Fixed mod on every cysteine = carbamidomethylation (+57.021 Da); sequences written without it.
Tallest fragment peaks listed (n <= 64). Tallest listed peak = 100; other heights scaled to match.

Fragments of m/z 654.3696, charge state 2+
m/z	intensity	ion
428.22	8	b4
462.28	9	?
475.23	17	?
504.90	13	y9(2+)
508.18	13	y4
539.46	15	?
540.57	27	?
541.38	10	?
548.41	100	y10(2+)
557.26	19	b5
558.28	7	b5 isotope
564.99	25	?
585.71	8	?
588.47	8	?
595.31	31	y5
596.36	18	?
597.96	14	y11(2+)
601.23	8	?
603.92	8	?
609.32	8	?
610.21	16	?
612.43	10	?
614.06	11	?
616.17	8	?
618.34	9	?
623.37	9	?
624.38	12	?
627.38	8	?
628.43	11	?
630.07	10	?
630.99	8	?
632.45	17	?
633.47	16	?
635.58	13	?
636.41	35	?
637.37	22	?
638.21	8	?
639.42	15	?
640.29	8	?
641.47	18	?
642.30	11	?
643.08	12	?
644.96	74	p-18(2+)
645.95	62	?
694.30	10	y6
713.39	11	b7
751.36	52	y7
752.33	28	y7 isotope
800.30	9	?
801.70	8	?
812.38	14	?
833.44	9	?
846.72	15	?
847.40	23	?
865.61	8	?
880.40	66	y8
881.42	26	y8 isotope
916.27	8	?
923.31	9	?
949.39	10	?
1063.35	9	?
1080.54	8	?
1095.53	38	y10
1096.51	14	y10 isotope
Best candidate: IVSKEGVSGLYR
Conf.: 99%
PTMs: none
Chemical formula: C58H98N16O18
Calculated mass: 1306.7245 Da
Error: +0.1 ppm
Share of listed intensity explained: 45%
Species: Mus musculus
Observed mass: 1306.725 Da
Order taken from the database: G9-R12

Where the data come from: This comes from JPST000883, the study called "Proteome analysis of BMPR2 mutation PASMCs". The biological source of the sample is Mus musculus. The sample: material: pulmonary artery smooth muscle cells; treatment: hypoxia. Enzyme used for proteolysis: trypsin. These spectra were measured on Orbitrap Fusion ETD. Fragment masses are of low resolution, good to about 0.5 m/z.